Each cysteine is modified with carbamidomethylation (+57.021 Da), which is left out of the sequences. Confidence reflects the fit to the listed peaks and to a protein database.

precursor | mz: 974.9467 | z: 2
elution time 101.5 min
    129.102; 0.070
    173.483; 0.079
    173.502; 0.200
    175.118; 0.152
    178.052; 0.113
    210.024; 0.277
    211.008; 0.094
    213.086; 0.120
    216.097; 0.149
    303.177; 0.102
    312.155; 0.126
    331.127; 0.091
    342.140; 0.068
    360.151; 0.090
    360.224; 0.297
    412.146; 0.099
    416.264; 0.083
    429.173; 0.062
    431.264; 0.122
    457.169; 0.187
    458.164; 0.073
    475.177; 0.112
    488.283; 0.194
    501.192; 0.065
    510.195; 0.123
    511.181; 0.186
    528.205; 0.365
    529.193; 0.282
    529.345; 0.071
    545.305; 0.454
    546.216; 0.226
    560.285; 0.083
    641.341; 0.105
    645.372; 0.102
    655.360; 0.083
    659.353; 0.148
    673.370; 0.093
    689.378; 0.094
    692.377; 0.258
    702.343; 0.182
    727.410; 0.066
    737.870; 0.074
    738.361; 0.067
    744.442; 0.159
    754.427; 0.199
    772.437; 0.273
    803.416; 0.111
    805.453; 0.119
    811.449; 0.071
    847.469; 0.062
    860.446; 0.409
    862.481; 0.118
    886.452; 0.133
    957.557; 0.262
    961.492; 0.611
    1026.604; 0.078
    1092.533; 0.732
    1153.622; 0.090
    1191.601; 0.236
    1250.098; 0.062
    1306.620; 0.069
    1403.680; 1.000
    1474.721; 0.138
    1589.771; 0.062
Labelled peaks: 175.118 (y(1)); 213.086 (PD internal); 216.097 (NT internal); 303.177 (y(2)); 312.155 (PDV internal); 331.127 (NTD internal); 342.140 (b(4)-H2O); 360.151 (b(4)); 416.264 (y(3)); 457.169 (b(5)-H2O); 475.177 (b(5)); 528.205 (b(6)-H2O); 529.193 (b(6)-NH3); 529.345 (y(4)); 546.216 (b(6)); 689.378 (y(5)); 702.343 (y(12)++); 737.870 (y(13)++); 803.416 (y(6)); 860.446 (y(7)); 961.492 (y(8)); 1092.533 (y(9)); 1191.601 (y(10)); 1306.620 (y(11)); 1403.680 (y(12)); 1474.721 (y(13)); 1589.771 (y(14))
Peptide matches:
#1 GSNTDAPDVMTGNCLLQR [0.99]
PTMs: only the fixed ones; Calculated mass: 1947.8779 Da; Precursor mass error: +0.5 ppm; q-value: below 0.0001; Source protein: Rabankyrin-5 (Ankfy1, Q810B6); Residues: 447-464; Species: Mus musculus; Precursor neutral mass: 1947.879 Da

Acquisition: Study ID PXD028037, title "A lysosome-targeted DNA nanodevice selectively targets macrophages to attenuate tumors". Taxon: Mus musculus. Cleavage enzyme: trypsin. How were the spectra acquired? On Orbitrap Fusion Lumos, using HCD.